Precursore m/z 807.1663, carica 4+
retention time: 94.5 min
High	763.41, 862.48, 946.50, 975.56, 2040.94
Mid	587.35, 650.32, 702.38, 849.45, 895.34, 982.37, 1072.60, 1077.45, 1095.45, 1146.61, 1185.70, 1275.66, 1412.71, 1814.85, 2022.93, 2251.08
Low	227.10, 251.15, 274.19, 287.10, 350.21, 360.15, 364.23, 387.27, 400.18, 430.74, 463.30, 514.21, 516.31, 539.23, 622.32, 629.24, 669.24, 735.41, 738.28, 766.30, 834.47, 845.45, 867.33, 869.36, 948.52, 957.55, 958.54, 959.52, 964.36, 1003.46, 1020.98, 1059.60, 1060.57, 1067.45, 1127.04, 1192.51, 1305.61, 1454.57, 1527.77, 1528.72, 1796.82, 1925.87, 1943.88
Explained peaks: 227.10 is PE internal, 251.15 is IH internal, 274.19 is y2, 287.10 is b3, 350.21 is HIV internal, 360.15 is PFD internal, 364.23 is IIH internal, 387.27 is y3, 400.18 is b4, 463.30 is IHIV internal, 514.21 is PEGTE internal, 516.31 is y4, 587.35 is y5, 629.24 is PEGTED internal, 650.32 is b6, 702.38 is y6, 735.41 is a7, 763.41 is b7, 845.45 is b8-17, 849.45 is y7, 862.48 is b8, 946.50 is y8, 957.55 is b9-18, 958.54 is b9-17, 975.56 is b9, 1020.98 is y18^2+, 1146.61 is y10, 1185.70 is b11, 1275.66 is y11, 1412.71 is y12, 1796.82 is y16-18, 1814.85 is y16, 1925.87 is y17-18, 1943.88 is y17, 2022.93 is y18-18, 2040.94 is y18, 2251.08 is y20
Putative IDs:
#1 DGNIIHIVIPLPEGTEDHESLPFDAELVR, probability 99%
Molecular formula: C144H225N37O47
Calculated mass: 3224.6354 Da
Mass error: +0.2 ppm
Share of listed intensity explained: 80%
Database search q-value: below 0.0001
Source protein: Tr-type G domain-containing protein (SMACR_07367, A0A8S8ZKA0)
Species: Sordaria macrospora
Measured neutral mass: 3224.636 Da

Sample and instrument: Biological source: Sordaria macrospora. Sample details: strain: R19027 (wild type); genotype: wild type; genome: PRJNA391581; material: mycelium; time: 7 days; medium: BMM liquid medium; method: trypsin digestion, pH 8. Protein cleavage by trypsin.